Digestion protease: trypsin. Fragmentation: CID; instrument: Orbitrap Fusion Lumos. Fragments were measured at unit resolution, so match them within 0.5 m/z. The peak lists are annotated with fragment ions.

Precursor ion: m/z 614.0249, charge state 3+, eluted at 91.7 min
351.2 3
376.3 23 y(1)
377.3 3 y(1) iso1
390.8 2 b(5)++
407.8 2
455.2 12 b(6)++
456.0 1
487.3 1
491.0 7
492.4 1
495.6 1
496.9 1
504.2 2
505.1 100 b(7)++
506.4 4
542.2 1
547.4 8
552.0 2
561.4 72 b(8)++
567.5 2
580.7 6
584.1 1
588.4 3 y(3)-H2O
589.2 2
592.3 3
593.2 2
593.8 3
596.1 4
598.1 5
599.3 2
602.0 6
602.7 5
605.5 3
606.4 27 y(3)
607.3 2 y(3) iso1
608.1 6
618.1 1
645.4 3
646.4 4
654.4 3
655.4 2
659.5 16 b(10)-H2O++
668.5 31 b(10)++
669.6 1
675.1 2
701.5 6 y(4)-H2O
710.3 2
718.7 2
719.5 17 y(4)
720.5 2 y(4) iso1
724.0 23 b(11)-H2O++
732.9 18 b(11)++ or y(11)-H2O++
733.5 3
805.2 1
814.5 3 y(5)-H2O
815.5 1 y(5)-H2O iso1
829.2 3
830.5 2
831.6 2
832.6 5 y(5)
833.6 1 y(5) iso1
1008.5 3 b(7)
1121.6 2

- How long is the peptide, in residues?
  Number of residues: 12.

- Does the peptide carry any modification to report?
  Yes (a TMT 6/10/11-plex tag on the N-terminus and a TMT 6/10/11-plex tag on K12).

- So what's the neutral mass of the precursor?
  Take the m/z, subtract 1.00728, multiply what remains by 3, and you get 1839.053 Da.

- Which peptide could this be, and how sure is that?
  (tmt)-QHADVEVILTEK(tmt)
Probability correct: 0.99

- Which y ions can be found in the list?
  y1, y3, y4 and y5.